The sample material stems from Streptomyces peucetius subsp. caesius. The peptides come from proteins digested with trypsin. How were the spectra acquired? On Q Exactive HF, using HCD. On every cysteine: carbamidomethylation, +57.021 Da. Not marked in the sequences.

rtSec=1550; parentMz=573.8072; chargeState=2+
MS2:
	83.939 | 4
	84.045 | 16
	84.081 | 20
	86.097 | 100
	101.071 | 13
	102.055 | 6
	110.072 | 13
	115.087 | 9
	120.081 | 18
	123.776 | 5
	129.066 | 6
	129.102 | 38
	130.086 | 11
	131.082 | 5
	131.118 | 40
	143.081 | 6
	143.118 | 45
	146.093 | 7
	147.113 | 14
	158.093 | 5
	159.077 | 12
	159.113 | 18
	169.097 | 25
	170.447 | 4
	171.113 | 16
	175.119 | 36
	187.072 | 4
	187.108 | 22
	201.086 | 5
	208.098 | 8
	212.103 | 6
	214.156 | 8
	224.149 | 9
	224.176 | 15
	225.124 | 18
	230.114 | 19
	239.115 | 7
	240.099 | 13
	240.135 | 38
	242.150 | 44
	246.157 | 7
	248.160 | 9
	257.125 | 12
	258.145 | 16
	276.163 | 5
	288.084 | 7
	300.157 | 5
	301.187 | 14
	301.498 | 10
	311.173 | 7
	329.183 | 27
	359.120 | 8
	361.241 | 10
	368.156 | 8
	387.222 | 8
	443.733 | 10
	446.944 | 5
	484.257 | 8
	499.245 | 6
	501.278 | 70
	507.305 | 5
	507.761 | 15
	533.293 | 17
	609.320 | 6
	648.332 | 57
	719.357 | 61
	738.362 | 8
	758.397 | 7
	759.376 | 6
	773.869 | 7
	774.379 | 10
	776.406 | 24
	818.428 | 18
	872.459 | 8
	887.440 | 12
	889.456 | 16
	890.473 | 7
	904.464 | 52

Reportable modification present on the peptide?
Yes, the peptide has deamidation on N7.

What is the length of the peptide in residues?
Number of residues: 12.

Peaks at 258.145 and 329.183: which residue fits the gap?
Spacing 71.038 -> alanine (A), residue mass 71.037.

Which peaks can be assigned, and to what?
- y_1 +K, 147.113
- y_2 +T, 248.160
- y_3 +L, 361.241
- y_5 +GD, 533.293
- y_6 +N[+0.9840], 648.332
- y_7 +A, 719.357
- y_8 +V, 818.428
- y_9 +A, 889.456
- b_2 +VS, 187.108
- b_3 +A, 258.145
- b_4 +A, 329.183
- y_1-H2O, 129.102
- y_1-NH3, 130.086
- b_2-H2O, 169.097
- b_3-H2O, 240.135
- b_4-H2O, 311.173
- a_2, 159.113
- a_4, 301.187
- int SAA-H2O, 212.103
- int SAA, 230.114
- int AAV, 242.150
- int N[+0.9840]GD, 288.084
- int AN[+0.9840]GD, 359.120
- imm. K-NH3, 84.081
- imm. L/I, 86.097

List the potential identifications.
VSAAVAN[+0.9840]GDLTK (0.98)

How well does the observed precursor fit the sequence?
Compared with the calculated m/z (573.8037), the error amounts to +6.1 ppm.

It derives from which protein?
histidine kinase (OGH68_27195, A0ABY6IFS0), residues 880 to 891.